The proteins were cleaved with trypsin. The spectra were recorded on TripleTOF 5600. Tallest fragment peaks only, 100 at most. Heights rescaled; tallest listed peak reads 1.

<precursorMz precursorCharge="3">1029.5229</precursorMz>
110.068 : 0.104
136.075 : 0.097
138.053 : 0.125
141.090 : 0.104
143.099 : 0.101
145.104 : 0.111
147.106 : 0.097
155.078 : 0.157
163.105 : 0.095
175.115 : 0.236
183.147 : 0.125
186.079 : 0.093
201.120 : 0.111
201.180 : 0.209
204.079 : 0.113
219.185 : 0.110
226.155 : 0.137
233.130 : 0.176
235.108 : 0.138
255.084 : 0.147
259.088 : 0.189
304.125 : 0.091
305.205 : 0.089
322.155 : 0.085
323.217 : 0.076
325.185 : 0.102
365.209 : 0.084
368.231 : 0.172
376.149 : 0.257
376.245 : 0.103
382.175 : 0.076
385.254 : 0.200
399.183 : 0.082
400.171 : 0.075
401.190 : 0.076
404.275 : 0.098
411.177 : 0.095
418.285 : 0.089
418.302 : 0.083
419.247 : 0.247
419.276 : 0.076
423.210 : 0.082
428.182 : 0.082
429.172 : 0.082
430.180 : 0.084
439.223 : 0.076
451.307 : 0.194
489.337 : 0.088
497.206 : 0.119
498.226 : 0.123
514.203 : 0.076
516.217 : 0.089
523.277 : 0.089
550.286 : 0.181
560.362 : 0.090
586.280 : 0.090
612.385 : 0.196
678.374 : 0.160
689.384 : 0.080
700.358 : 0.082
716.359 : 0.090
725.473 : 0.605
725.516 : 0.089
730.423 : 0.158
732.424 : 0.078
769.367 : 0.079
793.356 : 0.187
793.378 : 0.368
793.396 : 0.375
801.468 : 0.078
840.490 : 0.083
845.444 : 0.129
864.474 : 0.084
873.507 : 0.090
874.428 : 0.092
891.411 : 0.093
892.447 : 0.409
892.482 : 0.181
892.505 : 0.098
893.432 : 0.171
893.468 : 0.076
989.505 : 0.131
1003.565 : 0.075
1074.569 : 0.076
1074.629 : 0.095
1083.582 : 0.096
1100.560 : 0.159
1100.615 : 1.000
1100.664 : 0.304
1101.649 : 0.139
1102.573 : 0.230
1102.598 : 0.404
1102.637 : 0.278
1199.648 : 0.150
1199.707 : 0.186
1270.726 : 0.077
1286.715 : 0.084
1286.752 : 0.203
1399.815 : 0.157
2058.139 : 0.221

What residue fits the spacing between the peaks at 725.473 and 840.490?
Between the peaks lies a gap of 115.017, matching aspartate (D), for which the residue mass is 115.027.

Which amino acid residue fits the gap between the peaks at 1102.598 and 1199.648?
Delta = 97.050; match: proline (P) (residue mass 97.053).

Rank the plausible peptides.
{"(itraq8)-NMQDVPLPGVAGGM(ox)LSVPYDIGGLPIR": 0.99}

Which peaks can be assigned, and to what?
136.075 immonium Y; 368.231 y3-NH3; 376.149 int. PYD; 385.254 y3; 550.286 b2; 612.385 y6; 725.473 y7; 793.378 b4; 840.490 y8; 874.428 b5-H2O; 892.447 b5; 989.505 b6; 1003.565 y9; 1083.582 y10-NH3; 1100.615 y10; 1102.598 b7; 1199.648 b8; 1286.715 y12; 1399.815 y13

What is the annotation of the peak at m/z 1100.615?
It is y10 at m/z 1100.615: the last 10 residues (PYDIGGLPIR), charge 1+.